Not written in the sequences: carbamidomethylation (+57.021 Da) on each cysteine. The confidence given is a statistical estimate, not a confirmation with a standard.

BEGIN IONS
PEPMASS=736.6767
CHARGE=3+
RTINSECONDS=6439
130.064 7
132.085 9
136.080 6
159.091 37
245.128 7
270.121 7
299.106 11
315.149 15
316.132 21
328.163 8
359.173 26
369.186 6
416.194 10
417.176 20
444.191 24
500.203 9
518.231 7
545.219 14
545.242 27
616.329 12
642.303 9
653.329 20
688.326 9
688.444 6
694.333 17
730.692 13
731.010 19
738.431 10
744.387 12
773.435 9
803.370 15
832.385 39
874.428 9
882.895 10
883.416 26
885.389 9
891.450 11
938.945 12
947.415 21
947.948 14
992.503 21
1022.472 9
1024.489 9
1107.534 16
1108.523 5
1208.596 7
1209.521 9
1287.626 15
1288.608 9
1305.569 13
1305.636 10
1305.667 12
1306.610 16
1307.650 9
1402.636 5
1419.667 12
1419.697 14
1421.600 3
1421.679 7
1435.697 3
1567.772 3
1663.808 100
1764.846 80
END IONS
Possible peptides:
* GAWETPFNPTDTFQGQFHK (confidence 99%)
Modifications: none
Formula: C102H138N26O30
Calculated monoisotopic mass: 2207.0072 Da
Share of listed intensity explained: 59%
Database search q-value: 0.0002
Species: Fasciola hepatica
Precursor neutral mass: 2207.008 Da
Residues whose order the peaks leave open: G1-W3, G15-K19
Peaks accounted for:
- 159.091: immonium W
- 315.149: b3
- 316.132: internal WE
- 359.173: internal PFN
- 444.191: b4
- 545.242: b5
- 616.329: y5
- 642.303: b6
- 653.329: y11^2+
- 730.692: parent-18^3+
- 731.010: parent-17^3+
- 744.387: y6
- 874.428: y7-17
- 885.389: b8-18
- 891.450: y7
- 938.945: y16-17^2+
- 992.503: y8
- 1022.472: b18-18^2+
- 1107.534: y9
- 1208.596: y10
- 1287.626: y11-18
- 1288.608: y11-17
- 1305.636: y11
- 1402.636: y12-17
- 1419.667: y12
- 1663.808: y14
- 1764.846: y15

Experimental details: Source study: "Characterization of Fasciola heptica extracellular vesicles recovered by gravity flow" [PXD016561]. Sample species: Fasciola hepatica. Recorded for this sample: material: extracellular vesicles from excretory-secretory products; time: adult stage, 5 h culture; extract: gravity flow dialysis isolation. Proteolysis: trypsin.